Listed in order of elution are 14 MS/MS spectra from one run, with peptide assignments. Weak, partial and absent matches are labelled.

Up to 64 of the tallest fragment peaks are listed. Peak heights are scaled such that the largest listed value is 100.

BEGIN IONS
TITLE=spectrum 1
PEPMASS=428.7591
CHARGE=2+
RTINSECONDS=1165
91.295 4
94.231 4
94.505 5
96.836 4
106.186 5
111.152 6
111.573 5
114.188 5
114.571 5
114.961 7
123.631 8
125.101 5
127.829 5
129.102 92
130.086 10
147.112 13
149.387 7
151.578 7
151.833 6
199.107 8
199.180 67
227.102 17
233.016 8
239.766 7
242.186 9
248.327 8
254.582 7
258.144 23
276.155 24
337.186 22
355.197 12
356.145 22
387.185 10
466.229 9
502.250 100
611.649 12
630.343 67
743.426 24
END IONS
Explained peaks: 502.250 [y4], 129.102 [y1-18], 199.180 [a2], 630.343 [y5], 743.426 [y6], 276.155 [y2], 258.144 [y2-18], 337.186 [int. KPE-18], 356.145 [int. PEE], 227.102 [int. PE], 147.112 [y1], 355.197 [int. KPE], 130.086 [y1-17], 387.185 [y3-18], 242.186 [int. IK], 199.107 [int. PE-28]
Call: IIKPEEK, good
Precursor error: -3.4 ppm | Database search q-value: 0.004 | Neutral mass: 855.504 Da

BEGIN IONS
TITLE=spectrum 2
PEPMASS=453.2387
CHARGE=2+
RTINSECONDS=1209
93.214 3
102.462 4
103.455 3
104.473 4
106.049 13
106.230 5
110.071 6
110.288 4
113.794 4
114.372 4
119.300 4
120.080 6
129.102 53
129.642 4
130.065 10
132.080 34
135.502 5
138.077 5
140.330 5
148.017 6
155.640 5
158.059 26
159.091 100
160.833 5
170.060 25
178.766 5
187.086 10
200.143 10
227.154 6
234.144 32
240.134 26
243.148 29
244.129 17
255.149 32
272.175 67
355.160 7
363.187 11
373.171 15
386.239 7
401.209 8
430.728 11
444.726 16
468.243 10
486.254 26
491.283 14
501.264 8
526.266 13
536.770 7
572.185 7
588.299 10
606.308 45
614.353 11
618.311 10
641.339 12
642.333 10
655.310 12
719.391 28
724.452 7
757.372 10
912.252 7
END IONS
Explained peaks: 159.091 [imm. W], 272.175 [a2], 606.308 [y5], 234.144 [y2], 719.391 [y6], 486.254 [int. IDKE], 244.129 [int. DK], 444.726 [precursor-17^2], 373.171 [int. DKE], 491.283 [y4], 106.049 [y1], 526.266 [b4-17], 655.310 [b5-17], 363.187 [y3], 588.299 [y5-18], 501.264 [int. DKEK], 386.239 [int. KEK], 355.160 [int. DKE-18]
Call: WIDKEKS, firm
Precursor error: -2.9 ppm | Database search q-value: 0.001 | Neutral mass: 904.463 Da

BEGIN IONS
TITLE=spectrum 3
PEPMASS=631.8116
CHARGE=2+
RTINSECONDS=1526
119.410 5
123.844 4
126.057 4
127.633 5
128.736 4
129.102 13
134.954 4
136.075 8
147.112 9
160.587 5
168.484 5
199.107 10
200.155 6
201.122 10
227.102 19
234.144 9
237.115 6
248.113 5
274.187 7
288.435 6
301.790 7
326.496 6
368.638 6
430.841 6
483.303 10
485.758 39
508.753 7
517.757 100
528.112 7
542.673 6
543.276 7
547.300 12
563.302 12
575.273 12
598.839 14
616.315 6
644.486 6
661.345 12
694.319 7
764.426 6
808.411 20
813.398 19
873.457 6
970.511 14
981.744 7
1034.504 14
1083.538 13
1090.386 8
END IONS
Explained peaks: 517.757 [y8^2], 485.758 [y8-64^2], 808.411 [y6], 970.511 [y8-64], 1034.504 [y8], 129.102 [y1-18], 547.300 [y4], 661.345 [y5], 575.273 [y9^2], 201.122 [a2], 483.303 [y4-64], 147.112 [y1], 508.753 [y8-18^2], 873.457 [y7-64]
Call: IDPEFNPM[Oxidation]RK, good
Precursor error: -3.1 ppm | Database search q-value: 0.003 | Neutral mass: 1261.609 Da

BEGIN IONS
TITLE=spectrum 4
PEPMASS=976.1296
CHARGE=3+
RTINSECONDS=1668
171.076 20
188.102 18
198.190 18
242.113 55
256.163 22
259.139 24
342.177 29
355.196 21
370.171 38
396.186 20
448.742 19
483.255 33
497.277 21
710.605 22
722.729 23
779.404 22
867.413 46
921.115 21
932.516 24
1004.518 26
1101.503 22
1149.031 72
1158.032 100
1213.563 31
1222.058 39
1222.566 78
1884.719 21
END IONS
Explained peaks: no ion series assigned
Call: no peptide assigned
Neutral mass: 2925.367 Da

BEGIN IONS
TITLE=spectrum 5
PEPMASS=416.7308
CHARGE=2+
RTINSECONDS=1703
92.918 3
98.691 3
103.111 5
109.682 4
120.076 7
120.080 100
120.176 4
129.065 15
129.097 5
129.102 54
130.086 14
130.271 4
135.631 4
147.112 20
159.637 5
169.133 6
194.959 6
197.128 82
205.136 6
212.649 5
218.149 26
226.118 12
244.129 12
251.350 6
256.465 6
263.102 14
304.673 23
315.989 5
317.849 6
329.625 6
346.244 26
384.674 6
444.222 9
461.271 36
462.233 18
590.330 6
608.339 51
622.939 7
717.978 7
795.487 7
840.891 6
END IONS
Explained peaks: 120.080 [imm. F], 197.128 [a2], 129.102 [y1-18], 608.339 [y5], 461.271 [y4], 346.244 [y3], 218.149 [y2], 304.673 [y5^2], 147.112 [y1], 462.233 [int. FDKA], 263.102 [int. FD], 130.086 [y1-17], 244.129 [int. DK], 590.330 [y5-18]
Call: [Gln->pyro-Glu]-QIFDKAK, good
Precursor error: -2.4 ppm | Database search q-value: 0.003 | Neutral mass: 831.447 Da

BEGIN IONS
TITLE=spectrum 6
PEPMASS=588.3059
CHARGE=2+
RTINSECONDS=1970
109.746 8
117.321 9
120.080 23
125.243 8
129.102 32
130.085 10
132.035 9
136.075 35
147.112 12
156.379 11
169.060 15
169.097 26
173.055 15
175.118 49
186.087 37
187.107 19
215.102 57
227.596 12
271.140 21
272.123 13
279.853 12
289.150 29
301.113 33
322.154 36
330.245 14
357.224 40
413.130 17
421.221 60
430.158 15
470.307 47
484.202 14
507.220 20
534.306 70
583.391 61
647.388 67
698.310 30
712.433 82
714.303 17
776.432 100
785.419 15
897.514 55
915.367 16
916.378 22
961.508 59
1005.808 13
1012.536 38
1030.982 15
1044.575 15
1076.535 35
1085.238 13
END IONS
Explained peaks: no ion series assigned
Call: no peptide assigned
Neutral mass: 1174.597 Da

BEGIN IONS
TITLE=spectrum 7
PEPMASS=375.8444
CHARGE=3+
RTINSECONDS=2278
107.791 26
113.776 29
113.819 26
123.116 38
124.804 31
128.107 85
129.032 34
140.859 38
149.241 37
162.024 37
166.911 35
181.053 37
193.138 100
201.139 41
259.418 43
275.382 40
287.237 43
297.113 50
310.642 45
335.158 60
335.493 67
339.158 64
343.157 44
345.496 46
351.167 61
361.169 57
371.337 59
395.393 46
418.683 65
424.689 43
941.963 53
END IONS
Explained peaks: no ion series assigned
Call: not identified
Neutral mass: 1124.511 Da

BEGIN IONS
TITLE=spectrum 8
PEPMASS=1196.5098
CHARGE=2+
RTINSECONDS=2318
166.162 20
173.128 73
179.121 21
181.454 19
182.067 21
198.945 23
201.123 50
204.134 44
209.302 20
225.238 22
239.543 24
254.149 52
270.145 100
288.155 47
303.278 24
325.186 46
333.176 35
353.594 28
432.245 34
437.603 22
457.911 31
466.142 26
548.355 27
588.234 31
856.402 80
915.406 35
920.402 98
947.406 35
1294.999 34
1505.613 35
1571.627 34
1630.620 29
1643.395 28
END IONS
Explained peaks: no ion series assigned
Call: unidentified
Neutral mass: 2391.005 Da

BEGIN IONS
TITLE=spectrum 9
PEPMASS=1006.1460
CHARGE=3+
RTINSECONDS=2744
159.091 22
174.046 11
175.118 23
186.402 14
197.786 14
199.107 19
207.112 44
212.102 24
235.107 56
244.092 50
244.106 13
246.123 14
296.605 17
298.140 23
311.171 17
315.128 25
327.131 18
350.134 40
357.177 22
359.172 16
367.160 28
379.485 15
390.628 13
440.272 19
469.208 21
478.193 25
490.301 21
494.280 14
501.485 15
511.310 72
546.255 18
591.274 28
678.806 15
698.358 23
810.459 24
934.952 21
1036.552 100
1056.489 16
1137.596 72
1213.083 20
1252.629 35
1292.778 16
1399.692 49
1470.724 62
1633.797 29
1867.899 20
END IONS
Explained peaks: no ion series assigned
Call: none found
Neutral mass: 3015.416 Da

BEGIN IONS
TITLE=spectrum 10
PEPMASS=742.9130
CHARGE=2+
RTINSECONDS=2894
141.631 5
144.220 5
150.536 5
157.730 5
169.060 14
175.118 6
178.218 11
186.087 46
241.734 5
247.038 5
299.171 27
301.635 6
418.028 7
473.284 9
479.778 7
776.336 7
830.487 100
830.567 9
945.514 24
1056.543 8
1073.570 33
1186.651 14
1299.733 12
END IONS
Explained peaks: 186.087 [b2], 299.171 [b3], 1186.651 [y10], 169.060 [b2-17], 1299.733 [y11], 175.118 [y1]
Call: GQITVTILM[Oxidation]HSLR, fair
Neutral mass: 1483.811 Da

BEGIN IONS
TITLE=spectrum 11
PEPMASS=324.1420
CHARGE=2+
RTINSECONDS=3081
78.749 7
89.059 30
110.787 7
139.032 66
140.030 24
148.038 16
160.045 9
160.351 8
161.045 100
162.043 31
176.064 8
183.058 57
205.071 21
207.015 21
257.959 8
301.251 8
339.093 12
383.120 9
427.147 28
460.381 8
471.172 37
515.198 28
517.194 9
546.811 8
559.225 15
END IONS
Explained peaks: no ion series assigned
Call: none found
Neutral mass: 646.269 Da

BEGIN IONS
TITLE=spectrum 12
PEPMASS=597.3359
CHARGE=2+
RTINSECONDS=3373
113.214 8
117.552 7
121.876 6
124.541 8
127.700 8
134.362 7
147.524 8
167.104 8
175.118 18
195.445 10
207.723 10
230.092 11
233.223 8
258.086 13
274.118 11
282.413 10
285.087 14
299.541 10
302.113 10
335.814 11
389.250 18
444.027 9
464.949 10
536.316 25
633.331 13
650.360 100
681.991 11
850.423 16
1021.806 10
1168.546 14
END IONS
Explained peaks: no ion series assigned
Call: unidentified
Neutral mass: 1192.657 Da

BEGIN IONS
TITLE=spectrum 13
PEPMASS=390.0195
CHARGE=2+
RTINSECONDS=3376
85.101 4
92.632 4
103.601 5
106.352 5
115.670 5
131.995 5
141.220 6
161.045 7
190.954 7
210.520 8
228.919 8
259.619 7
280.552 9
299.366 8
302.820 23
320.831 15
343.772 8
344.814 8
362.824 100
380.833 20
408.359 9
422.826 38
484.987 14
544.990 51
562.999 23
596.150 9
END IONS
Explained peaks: no ion series assigned
Call: no reliable match
Neutral mass: 778.024 Da

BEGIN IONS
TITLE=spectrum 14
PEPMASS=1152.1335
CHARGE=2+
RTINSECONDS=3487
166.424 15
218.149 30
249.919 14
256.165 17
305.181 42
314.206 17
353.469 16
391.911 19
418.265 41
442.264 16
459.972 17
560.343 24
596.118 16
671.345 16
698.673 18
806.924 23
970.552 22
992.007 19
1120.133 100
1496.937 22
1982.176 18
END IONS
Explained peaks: 1120.133 [precursor-64^2], 305.181 [y3], 418.265 [y4], 218.149 [y2], 560.343 [y6], 806.924 [b16-18^2], 1496.937 [y15], 256.165 [int. IAA], 314.206 [int. ISL]
Call: ATTM[Oxidation]SSPDIRAGISLLIAALSAK, tentative
Neutral mass: 2302.252 Da

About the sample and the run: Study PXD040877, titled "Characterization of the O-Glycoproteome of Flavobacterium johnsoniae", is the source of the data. The sample analysed here came from Flavobacterium johnsoniae UW101. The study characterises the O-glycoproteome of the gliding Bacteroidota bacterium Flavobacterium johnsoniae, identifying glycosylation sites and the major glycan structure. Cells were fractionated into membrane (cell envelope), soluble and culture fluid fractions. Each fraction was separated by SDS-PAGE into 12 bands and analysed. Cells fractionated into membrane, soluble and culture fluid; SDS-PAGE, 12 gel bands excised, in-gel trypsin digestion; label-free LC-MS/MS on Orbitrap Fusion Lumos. Conditions of this sample: strain: UW101; extract: SDS-PAGE gel bands, trypsin digest. The sample was digested using trypsin. Source instrument: Orbitrap Fusion Lumos.